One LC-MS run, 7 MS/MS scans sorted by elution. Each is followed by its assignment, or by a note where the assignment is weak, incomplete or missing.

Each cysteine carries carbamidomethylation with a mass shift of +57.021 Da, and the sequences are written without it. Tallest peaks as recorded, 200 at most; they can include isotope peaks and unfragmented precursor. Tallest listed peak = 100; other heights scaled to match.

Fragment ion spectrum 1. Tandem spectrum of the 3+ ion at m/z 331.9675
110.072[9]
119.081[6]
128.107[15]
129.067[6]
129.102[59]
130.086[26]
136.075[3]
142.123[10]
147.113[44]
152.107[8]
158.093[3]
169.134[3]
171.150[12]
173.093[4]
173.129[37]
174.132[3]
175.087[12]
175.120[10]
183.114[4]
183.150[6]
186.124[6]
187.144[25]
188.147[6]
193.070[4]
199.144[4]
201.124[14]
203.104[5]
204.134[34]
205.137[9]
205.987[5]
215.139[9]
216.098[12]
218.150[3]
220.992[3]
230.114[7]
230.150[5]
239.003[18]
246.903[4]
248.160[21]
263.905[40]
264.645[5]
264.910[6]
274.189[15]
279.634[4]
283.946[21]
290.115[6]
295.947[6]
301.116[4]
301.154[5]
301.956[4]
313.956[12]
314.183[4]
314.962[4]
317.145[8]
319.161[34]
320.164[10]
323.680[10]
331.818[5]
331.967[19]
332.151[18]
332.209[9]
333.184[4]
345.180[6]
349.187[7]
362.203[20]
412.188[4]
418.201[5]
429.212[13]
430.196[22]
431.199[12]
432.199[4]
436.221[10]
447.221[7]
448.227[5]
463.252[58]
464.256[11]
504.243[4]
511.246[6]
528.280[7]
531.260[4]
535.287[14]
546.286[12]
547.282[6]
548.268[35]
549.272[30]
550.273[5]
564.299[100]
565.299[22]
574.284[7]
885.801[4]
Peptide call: none found

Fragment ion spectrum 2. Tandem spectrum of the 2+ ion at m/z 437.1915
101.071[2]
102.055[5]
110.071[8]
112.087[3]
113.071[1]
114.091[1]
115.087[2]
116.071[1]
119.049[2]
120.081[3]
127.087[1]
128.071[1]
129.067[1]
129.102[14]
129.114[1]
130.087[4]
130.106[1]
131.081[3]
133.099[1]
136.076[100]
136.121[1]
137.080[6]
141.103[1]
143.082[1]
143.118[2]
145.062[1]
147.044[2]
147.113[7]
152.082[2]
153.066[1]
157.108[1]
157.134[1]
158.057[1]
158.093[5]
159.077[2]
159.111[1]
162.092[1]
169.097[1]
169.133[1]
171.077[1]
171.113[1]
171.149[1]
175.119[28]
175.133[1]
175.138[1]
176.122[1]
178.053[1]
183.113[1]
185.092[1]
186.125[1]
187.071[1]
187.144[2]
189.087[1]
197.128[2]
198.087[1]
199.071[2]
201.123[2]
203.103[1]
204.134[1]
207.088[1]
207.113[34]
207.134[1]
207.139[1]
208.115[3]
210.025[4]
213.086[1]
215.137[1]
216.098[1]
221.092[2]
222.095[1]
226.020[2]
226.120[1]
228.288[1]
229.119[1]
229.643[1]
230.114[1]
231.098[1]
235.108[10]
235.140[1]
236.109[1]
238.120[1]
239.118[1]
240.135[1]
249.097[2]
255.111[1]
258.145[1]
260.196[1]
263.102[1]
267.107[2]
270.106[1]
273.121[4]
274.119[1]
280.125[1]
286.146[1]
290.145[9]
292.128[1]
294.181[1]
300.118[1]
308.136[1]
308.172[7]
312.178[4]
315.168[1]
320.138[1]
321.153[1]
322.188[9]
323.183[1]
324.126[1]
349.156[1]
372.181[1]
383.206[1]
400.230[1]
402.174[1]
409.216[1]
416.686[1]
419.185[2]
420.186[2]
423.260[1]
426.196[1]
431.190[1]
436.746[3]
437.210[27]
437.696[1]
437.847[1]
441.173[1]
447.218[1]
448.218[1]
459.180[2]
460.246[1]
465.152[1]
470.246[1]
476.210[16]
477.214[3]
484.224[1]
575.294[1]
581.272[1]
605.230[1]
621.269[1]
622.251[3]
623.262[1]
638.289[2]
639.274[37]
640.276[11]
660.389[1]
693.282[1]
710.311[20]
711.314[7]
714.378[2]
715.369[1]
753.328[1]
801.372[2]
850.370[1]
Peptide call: YAYGEDR - 98%
Mass error: +2.3 ppm; Backbone bonds with an ion: 6 of 6
Fragment assignments: E immonium 102.055, R-17 immonium 112.087, R immonium 129.114, Y immonium 136.076, Y immonium isotope 137.080, y1-18 157.108, y1-17 158.093, internal GE-28 159.077, y1 175.119, y1 isotope 176.122, internal GE 187.071, a2 207.113, a2 isotope 208.115, internal YG 221.092, internal YG isotope 222.095, b2 235.108, b2 isotope 236.109, y2-17 273.121, y2 290.145, internal AYG 292.128, y5(2+) 320.138, y3 419.185, y4-17 459.180, y4 476.210, y4 isotope 477.214, y5-18 621.269, y5-17 622.251, y5 639.274, y5 isotope 640.276, y6-17 693.282, y6 710.311, y6 isotope 711.314

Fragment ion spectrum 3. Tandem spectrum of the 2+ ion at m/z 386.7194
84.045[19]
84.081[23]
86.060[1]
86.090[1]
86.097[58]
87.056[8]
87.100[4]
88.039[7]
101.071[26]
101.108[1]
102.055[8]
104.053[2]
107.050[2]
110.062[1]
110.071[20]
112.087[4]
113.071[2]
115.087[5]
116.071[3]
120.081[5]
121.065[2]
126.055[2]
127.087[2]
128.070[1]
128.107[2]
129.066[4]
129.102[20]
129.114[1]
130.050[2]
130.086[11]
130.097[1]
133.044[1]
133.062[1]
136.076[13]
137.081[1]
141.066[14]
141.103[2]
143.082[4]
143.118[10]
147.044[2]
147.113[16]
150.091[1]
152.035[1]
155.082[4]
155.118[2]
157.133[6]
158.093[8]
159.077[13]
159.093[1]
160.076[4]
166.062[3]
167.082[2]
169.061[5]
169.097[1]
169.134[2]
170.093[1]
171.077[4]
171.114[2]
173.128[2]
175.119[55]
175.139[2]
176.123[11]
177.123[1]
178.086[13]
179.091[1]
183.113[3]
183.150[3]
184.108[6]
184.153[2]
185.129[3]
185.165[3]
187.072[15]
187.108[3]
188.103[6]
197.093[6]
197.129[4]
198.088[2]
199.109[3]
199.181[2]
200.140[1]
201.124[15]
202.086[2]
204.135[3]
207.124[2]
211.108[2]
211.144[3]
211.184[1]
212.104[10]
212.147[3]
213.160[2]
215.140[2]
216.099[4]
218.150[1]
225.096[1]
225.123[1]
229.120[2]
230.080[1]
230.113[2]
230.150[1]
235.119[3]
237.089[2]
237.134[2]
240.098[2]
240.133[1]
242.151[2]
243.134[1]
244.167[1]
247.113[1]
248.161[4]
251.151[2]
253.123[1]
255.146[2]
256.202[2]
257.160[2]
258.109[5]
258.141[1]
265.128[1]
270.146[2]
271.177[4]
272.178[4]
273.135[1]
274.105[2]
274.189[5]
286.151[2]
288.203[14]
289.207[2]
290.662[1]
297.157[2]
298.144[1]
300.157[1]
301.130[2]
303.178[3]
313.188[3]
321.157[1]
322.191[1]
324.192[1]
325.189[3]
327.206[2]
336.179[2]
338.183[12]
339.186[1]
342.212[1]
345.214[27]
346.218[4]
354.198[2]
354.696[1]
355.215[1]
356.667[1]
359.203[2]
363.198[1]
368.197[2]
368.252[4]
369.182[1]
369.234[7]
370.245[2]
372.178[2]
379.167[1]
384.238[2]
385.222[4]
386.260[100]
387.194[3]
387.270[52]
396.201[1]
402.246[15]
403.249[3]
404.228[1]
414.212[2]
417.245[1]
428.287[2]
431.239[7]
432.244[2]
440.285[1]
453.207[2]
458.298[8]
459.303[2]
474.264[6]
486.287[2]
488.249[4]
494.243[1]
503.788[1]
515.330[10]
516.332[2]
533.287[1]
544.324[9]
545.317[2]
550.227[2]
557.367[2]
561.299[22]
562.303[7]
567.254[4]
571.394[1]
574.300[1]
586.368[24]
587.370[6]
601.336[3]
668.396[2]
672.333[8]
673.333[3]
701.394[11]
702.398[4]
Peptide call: ADALQVR - 90%
Mass error: +0.4 ppm; Backbone bonds with an ion: 6 of 6; Source protein: Vacuolar ATP synthase subunit D (692984, Q2F5J5)
Fragment assignments: Q-17 immonium 84.045, L/I immonium 86.097, L/I immonium isotope 87.100, D immonium 88.039, Q immonium 101.071, R-17 immonium 112.087, R immonium 129.114, y1-17 158.093, a2 159.077, b2-18 169.061, y1 175.119, y1 isotope 176.123, b2 187.072, a3 230.113, b3-18 240.098, y2-17 257.160, b3 258.109, y2 274.189, internal DAL 300.157, internal ALQ 313.188, y3-18 384.238, y3 402.246, y3 isotope 403.249, y4 515.330, y4 isotope 516.332, y5 586.368, y5 isotope 587.370, y6 701.394, y6 isotope 702.398

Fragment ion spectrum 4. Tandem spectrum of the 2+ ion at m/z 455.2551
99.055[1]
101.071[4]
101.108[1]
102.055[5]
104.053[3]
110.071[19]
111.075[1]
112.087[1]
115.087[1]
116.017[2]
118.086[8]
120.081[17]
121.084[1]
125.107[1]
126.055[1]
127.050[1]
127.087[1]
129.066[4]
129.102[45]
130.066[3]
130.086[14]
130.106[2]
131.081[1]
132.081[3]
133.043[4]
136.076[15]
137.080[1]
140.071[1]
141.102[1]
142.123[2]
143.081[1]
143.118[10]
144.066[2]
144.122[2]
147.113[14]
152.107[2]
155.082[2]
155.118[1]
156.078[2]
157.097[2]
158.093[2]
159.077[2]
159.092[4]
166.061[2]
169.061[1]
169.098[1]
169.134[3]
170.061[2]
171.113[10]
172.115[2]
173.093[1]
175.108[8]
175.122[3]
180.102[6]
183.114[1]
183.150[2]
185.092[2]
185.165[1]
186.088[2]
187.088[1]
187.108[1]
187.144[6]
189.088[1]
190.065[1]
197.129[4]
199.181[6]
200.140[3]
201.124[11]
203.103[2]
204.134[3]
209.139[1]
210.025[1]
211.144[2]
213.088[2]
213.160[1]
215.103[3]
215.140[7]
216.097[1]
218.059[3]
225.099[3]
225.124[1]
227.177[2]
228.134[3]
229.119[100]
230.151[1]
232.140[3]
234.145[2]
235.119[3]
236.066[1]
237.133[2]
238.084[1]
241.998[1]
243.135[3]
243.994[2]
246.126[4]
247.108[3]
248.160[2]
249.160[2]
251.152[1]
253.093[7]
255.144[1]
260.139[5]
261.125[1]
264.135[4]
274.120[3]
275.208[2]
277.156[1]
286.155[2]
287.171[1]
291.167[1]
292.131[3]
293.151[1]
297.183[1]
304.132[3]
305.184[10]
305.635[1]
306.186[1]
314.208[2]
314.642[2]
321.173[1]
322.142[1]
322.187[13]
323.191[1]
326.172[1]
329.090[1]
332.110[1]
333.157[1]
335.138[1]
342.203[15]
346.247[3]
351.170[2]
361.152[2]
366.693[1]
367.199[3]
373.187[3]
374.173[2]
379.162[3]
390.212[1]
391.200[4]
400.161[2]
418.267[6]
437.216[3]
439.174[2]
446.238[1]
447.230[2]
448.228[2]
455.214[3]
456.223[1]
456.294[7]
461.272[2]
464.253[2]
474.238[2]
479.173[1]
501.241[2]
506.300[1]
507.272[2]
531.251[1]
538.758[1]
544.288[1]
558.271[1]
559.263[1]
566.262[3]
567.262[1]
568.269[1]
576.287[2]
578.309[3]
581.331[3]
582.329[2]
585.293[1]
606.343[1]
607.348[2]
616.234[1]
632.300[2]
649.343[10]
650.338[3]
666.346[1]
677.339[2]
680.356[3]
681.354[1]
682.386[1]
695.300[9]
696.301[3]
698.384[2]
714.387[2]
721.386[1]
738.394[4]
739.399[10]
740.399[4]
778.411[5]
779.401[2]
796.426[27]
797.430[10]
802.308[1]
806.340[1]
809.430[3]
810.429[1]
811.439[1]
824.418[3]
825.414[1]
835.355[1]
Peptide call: LGGTYIGTK - 99%
Mass error: -1.2 ppm; Backbone bonds with an ion: 8 of 8; Source protein: Uncharacterized protein (101746245, A0A8R2AL55)
Fragment assignments: K immonium 101.108, y1-18 129.102, y1-17 130.086, y1-18 isotope 130.106, Y immonium 136.076, Y immonium isotope 137.080, a2 143.118, a2 isotope 144.122, y1 147.113, b2 171.113, b2 isotope 172.115, a3 200.140, y4-17(2+) 201.124, internal GGT 216.097, b3 228.134, y2-18 230.151, y2 248.160, y3-18 287.171, y5(2+) 291.167, internal GTY-18 304.132, y3 305.184, y3 isotope 306.186, internal GTY 322.142, internal GGTY 379.162, y4 418.267, b5-18 474.238, y5 581.331, y5 isotope 582.329, y6 682.386, y7-18 721.386, y7 739.399, y7 isotope 740.399, y8-18 778.411, y8-17 779.401, y8 796.426, y8 isotope 797.430

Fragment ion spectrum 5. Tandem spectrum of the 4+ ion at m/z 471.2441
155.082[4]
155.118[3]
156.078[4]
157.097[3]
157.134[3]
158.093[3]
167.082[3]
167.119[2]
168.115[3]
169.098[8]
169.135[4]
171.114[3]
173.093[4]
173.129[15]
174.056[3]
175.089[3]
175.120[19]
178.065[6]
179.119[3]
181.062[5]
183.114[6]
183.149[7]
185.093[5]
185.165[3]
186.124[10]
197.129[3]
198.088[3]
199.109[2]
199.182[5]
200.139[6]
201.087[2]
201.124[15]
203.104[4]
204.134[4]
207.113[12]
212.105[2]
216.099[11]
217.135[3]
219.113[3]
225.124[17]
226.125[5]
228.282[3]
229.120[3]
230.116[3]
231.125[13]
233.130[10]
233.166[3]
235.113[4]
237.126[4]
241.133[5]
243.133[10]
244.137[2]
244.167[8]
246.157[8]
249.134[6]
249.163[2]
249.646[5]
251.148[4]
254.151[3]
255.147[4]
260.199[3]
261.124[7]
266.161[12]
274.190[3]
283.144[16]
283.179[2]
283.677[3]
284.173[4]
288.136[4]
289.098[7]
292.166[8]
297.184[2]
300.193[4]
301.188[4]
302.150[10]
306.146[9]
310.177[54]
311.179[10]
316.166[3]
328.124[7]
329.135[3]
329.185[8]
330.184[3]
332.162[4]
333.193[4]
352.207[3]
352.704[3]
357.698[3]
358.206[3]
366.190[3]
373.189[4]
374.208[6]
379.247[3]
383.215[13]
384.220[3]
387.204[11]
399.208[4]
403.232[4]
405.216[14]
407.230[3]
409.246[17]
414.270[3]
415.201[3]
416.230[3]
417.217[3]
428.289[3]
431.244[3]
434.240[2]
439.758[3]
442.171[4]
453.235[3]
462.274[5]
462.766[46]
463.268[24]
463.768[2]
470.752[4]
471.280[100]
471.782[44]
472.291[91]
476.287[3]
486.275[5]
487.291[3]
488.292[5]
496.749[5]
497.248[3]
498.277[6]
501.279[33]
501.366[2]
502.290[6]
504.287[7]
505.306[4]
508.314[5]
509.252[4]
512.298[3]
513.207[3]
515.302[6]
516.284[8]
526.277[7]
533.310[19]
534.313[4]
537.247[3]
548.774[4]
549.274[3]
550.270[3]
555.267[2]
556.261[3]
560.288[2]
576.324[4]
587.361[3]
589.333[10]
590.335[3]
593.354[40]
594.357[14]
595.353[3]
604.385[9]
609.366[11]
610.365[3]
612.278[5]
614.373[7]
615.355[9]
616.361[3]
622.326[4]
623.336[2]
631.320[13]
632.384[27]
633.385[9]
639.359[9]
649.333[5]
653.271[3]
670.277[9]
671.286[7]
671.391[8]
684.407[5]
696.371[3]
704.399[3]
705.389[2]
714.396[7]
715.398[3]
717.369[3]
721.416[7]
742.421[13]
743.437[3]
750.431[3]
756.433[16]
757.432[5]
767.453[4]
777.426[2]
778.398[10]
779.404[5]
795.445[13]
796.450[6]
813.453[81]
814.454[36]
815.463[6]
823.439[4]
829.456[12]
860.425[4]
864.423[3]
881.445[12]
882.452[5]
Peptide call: KHPYLFSQCQPIHAR - 90%
Mass error: +0.3 ppm; Backbone bonds with an ion: 10 of 14; Source protein: Peptidase M1 leukotriene A4 hydrolase/aminopeptidase C-terminal domain-containing protein (732953, A0A8R2DLU4)
Fragment assignments: y1-17 158.093, y1 175.120, y2 246.157, b2-17 249.134, b2 266.161, y5(2+) 297.184, y9(3+) 366.190, y3 383.215, y3 isotope 384.220, y10(3+) 415.201, y8-17(2+) 496.749, y8-17(2+) isotope 497.248, b4-17 509.252, b4 526.277, y9(2+) 548.774, y9(2+) isotope 549.274, y5-17 576.324, y5 593.354, y5 isotope 594.357, b5-17 622.326, b5 639.359, y6-17 704.399, y6 721.416, y7-17 864.423, y7 881.445, y7 isotope 882.452
Probably mixed in: KGFTVVYK, charge 2, m/z 471.28; its peaks: b2 186.124, y2 310.177, b3 333.193, y3 409.246, b4 434.240, y4 508.314, b5 533.310, y5 609.366, y6 756.433, b7 795.445, y7 813.453

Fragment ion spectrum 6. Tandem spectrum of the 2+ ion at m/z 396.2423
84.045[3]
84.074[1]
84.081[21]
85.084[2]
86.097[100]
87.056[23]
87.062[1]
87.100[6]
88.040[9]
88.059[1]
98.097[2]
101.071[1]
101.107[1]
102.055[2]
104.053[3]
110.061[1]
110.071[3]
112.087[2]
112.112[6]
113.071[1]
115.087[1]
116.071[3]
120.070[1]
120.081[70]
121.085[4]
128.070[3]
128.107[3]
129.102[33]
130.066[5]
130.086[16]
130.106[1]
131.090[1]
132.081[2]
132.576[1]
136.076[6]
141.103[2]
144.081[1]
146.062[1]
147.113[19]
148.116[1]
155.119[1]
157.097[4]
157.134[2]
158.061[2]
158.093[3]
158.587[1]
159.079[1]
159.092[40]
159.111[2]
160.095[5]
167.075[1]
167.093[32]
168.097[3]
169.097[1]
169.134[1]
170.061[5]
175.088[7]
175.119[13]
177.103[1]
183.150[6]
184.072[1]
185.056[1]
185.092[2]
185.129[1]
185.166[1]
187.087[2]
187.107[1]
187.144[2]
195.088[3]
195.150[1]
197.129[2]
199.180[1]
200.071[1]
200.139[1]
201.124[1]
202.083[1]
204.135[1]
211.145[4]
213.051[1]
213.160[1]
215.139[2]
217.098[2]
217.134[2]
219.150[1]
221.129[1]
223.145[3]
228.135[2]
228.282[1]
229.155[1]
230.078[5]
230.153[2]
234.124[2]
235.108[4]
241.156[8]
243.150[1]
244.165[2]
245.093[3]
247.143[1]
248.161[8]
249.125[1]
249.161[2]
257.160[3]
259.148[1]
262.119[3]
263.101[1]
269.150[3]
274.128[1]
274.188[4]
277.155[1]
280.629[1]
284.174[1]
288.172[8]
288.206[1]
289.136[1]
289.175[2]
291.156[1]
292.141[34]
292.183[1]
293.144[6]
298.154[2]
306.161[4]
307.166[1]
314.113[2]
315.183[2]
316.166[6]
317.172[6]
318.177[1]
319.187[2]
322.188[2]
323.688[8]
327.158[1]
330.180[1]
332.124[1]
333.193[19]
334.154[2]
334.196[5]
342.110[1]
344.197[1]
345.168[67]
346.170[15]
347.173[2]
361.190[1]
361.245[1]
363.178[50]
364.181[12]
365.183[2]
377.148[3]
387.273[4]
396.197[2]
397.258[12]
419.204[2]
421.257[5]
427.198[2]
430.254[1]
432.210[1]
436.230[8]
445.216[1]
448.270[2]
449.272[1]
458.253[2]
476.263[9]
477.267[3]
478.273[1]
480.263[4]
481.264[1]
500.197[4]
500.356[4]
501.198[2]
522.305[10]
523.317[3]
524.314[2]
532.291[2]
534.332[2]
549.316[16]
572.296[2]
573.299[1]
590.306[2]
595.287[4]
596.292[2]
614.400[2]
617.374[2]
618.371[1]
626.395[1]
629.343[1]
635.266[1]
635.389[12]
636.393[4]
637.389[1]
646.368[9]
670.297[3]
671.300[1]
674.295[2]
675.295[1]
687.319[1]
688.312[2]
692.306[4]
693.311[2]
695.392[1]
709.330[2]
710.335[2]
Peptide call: GVLTFVR - 60%
Fragment assignments: L/I immonium 86.097, L/I immonium isotope 87.100, R-17 immonium 112.087, F immonium 120.081, F immonium isotope 121.085, a2 129.102, a2 isotope 130.106, b2 157.097, y1-17 158.093, y1 175.119, y2-17 257.160, y2 274.188, y3 421.257, y4 522.305, b6 617.374, y5 635.389, y5 isotope 636.393

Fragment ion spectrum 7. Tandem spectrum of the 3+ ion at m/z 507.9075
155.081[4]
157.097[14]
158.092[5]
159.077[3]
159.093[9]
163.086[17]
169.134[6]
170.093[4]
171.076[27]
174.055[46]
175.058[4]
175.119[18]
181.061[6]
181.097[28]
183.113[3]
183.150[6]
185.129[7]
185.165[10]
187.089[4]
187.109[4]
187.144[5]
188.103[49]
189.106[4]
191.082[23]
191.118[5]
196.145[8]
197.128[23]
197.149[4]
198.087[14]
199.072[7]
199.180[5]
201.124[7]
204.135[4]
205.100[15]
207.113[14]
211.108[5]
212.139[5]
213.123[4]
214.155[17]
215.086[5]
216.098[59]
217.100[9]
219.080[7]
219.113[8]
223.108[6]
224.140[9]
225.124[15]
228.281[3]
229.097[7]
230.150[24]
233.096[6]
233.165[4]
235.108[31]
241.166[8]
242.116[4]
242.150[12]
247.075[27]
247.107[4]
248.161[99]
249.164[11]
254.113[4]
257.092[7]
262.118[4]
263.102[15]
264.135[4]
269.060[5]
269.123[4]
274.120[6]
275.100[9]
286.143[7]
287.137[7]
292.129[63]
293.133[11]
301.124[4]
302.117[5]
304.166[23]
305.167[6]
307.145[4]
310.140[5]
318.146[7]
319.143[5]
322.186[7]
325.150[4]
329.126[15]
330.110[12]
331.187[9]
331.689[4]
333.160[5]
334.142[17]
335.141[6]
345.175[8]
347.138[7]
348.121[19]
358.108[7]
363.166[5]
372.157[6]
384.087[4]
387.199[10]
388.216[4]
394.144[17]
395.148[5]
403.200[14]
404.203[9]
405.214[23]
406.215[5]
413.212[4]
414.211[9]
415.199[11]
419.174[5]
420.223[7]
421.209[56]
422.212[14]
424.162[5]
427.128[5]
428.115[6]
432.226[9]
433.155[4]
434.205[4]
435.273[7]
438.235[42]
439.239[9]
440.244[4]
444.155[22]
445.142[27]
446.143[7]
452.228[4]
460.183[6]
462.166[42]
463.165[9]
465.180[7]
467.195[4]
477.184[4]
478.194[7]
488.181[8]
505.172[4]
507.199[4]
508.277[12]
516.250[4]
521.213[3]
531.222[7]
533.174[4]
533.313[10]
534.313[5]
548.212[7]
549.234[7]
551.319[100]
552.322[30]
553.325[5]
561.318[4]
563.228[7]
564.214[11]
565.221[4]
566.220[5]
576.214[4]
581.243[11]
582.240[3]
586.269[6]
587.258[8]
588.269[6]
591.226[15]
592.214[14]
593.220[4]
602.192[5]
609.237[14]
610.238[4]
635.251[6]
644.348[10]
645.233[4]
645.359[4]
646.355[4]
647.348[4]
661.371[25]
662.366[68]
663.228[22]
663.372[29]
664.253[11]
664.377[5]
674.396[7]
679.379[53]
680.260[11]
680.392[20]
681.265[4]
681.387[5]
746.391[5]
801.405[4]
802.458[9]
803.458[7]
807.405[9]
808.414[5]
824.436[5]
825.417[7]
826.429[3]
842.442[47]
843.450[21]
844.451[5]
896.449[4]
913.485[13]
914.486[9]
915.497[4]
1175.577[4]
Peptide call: none found

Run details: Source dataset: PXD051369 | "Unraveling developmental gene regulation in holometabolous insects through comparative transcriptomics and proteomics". Sample origin: Bombyx mori. The sample: material: whole animal; time: egg, freshly laid (white); stage: egg. Digest: trypsin. Fragmentation was carried out by HCD, with Orbitrap Exploris 480 as the instrument.